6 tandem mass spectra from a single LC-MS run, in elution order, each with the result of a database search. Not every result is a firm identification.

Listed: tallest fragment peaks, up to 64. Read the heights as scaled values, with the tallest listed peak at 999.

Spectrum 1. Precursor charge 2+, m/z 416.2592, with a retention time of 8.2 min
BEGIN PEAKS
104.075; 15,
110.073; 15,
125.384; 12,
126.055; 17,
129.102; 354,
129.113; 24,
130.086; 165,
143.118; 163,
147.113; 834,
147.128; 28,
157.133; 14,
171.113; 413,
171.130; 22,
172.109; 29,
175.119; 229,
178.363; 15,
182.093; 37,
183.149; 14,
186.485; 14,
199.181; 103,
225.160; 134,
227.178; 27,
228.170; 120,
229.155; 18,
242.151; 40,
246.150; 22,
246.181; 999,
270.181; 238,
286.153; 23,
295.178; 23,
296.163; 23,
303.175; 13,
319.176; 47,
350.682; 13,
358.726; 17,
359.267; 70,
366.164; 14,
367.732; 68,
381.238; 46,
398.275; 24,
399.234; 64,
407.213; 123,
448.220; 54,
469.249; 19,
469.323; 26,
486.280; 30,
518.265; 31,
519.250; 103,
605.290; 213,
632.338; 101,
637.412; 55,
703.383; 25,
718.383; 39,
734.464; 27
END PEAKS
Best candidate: none found

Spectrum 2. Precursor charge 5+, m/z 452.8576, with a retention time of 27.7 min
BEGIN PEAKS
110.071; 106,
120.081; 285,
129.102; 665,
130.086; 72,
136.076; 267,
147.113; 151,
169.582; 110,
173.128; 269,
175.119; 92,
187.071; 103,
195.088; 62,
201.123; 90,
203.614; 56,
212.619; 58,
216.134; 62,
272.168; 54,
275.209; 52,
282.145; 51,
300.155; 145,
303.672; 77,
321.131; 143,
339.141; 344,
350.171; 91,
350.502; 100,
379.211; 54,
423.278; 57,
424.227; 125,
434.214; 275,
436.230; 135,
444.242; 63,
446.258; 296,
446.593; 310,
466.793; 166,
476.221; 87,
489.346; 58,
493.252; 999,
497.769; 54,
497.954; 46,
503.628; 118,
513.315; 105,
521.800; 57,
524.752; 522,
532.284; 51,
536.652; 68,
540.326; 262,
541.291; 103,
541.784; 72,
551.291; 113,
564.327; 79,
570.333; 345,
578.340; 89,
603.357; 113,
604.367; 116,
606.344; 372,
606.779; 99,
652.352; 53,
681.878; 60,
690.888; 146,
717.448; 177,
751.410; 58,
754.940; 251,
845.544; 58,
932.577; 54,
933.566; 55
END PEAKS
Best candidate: none found

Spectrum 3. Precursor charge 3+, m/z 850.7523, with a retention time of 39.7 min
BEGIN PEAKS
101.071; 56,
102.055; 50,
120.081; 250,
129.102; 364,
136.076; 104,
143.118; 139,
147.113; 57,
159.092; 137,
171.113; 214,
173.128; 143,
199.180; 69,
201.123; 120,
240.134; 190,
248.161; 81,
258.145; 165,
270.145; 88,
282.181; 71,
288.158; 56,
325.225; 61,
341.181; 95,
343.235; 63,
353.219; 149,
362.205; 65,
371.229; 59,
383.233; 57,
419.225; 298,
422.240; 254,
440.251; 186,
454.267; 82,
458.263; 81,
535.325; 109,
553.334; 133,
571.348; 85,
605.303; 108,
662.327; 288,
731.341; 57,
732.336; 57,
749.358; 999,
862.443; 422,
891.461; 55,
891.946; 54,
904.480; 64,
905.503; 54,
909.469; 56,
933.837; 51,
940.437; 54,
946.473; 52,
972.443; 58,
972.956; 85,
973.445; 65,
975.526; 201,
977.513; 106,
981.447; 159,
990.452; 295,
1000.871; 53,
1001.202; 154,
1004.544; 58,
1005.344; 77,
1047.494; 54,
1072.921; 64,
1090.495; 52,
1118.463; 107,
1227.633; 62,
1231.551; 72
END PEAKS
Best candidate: unknown

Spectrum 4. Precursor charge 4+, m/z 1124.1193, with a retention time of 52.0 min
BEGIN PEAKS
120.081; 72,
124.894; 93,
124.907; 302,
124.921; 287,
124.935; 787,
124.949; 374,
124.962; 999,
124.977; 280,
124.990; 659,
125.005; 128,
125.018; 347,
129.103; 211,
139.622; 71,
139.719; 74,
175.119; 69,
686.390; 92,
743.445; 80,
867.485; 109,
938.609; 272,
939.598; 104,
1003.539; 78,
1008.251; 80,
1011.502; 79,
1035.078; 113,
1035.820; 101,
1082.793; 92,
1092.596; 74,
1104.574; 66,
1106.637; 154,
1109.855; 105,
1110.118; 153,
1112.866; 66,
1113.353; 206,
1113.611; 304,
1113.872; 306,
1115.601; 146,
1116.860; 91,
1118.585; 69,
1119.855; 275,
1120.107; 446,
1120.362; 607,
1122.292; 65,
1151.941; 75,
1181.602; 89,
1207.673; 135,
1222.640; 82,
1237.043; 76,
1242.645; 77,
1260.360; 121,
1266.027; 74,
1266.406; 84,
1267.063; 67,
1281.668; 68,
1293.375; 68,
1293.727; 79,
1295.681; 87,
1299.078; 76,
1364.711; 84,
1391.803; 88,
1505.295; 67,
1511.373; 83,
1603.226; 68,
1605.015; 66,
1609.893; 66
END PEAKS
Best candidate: not identified

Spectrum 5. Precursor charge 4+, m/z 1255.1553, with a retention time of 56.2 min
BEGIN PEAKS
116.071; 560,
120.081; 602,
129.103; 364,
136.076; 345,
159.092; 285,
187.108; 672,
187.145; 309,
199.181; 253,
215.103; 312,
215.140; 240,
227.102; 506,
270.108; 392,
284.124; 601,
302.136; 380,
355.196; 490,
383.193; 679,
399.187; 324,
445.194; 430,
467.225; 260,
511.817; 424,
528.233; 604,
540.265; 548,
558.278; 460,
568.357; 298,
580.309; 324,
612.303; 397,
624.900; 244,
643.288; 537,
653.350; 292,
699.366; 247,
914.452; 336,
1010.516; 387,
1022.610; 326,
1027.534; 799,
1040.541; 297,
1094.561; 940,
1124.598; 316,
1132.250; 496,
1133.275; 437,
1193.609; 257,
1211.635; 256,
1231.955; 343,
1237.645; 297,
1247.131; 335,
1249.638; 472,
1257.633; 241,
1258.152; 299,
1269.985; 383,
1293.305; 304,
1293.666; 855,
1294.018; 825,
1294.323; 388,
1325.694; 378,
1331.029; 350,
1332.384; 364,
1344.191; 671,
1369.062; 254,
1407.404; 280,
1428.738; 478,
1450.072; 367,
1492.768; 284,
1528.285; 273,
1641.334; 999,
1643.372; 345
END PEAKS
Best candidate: unknown

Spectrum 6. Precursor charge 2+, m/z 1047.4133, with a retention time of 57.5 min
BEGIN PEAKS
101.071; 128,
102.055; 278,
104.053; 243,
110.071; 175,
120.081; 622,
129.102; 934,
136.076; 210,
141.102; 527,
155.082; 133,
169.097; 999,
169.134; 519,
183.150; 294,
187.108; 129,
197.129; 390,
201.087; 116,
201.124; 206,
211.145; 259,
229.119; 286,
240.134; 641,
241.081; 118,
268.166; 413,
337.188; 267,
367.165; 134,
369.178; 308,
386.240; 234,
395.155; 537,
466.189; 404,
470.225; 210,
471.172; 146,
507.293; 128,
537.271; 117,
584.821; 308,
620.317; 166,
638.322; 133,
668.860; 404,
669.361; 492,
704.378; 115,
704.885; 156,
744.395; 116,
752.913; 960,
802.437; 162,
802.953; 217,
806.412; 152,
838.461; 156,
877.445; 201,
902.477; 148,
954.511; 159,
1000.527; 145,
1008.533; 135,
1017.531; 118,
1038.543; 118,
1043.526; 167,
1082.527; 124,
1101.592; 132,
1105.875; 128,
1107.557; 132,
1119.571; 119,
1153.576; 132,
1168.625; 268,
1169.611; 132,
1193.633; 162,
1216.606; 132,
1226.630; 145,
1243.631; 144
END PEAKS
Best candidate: no confident match

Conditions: Species: Akkermansia muciniphila ATCC BAA-835. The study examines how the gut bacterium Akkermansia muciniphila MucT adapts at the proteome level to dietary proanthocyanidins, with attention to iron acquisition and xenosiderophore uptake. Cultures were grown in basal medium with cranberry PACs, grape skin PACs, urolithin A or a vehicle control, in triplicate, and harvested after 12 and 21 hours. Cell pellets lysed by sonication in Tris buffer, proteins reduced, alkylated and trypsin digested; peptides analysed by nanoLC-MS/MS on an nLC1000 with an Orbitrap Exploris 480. Conditions of this sample: strain: MucT (ATCC BAA-835); material: cells; medium: basal medium; treatment: vehicle control; time: 12 h. For digestion, trypsin was used. The mass spectrometer used was Orbitrap Exploris 480, with HCD as the fragmentation method.